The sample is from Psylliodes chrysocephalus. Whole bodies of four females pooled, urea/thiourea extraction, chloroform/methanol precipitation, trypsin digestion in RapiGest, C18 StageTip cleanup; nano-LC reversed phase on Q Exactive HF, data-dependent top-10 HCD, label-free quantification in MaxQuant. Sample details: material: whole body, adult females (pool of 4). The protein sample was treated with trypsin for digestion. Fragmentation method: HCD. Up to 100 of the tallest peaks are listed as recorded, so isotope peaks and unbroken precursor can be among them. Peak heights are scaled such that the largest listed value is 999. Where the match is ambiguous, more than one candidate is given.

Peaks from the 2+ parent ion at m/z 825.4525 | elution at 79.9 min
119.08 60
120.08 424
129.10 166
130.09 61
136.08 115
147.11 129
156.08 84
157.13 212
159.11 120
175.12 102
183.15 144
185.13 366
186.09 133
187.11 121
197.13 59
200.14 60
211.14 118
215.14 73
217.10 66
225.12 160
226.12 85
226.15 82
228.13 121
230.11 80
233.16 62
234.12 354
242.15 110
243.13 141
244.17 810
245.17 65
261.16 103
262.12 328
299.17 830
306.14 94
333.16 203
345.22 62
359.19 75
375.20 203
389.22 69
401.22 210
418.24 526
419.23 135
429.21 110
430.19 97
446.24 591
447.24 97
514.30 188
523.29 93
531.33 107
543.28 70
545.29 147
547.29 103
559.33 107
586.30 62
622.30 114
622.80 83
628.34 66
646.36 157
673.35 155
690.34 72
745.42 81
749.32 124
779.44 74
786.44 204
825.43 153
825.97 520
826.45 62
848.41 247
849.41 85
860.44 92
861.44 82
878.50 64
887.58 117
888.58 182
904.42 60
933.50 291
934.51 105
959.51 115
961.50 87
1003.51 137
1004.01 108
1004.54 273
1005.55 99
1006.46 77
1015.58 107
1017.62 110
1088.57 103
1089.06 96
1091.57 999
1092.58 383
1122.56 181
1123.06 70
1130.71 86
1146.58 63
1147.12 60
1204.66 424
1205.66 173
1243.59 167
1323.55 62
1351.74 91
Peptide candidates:
* LANFISAFLQVSDPK [firm, 99%]
Formula: C77H120N18O22
Error: +4.8 ppm
Explained intensity: 61%
Bond coverage: 12 of 14
Observed mass: 1648.890 Da
Order taken from the database: L1-A2, V11-S12
Peak labels:
y10: 1091.57
b3: 299.17
y2: 244.17
b4: 446.24
a4: 418.24
F immonium: 120.08
y10 13C: 1092.58
b2: 185.13
int NF-CO: 234.12
int NF: 262.12
y8: 933.50
y9: 1004.54
a2: 157.13
y7: 786.44
int NFI: 375.20
int ANF: 333.16
y1-H2O: 129.10
b6: 646.36
y6: 673.35
y5: 545.29
int FISA: 419.23
int AN: 186.09
y1: 147.11
int QV: 228.13
int VS: 187.11
int VS-CO: 159.11
int LQ: 242.15
b4-NH3: 429.21
b5: 559.33
a5: 531.33
y8 13C: 934.51
b10-NH3: 1088.57
int FI: 261.16
y9 13C: 1005.55
b4 13C: 447.24
int QVSD: 430.19
int SAF: 306.14
y12: 1351.74
y2-H2O: 226.15
y3: 359.19
int FLQ: 389.22
b6-H2O: 628.34
y2 13C: 245.17
int FI-CO: 233.16
y1-NH3: 130.09
int QV-CO: 200.14